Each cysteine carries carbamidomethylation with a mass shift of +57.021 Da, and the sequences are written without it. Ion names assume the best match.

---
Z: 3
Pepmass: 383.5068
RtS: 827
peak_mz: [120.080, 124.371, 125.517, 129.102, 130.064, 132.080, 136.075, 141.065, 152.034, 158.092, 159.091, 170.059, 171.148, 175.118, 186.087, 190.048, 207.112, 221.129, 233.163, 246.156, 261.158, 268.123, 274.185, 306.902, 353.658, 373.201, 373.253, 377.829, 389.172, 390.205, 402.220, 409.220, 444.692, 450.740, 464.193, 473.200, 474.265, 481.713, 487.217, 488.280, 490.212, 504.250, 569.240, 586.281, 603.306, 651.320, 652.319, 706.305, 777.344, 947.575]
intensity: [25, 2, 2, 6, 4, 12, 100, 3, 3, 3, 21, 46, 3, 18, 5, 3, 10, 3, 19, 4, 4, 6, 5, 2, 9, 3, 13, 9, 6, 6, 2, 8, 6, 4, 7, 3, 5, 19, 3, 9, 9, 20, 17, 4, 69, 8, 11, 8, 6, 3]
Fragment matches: 175.118 [y1], 246.156 [y2], 409.220 [y3], 569.240 [y4], 706.305 [y5], 353.658 [y5++], 777.344 [y6], 389.172 [y6++], 481.713 [y8++], 158.092 [y1-NH3], 444.692 [y7-NH3++], 473.200 [y8-NH3++], 377.829 [precursor-NH3+++], 186.087 [internal-GQ], 136.075 [immonium Y], 159.091 [immonium W]
Plausible peptides:
1. WGQAHCYAR 0.99
Elemental formula: C50H69N17O13S
Mass error: +0.4 ppm
Backbone bonds with an ion: 7 of 8
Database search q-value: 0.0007
Source protein: Dipeptidyl peptidase 3 (dpt-1, G5ECW7)
Species: Caenorhabditis elegans
Precursor neutral mass: 1147.499 Da
Order not fixed by the main ion series: G2-Q3

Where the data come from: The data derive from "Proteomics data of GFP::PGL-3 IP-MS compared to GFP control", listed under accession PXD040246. Sample organism: Caenorhabditis elegans. Digestion protease: trypsin. Acquisition details: instrument Orbitrap Exploris 480, fragmentation HCD.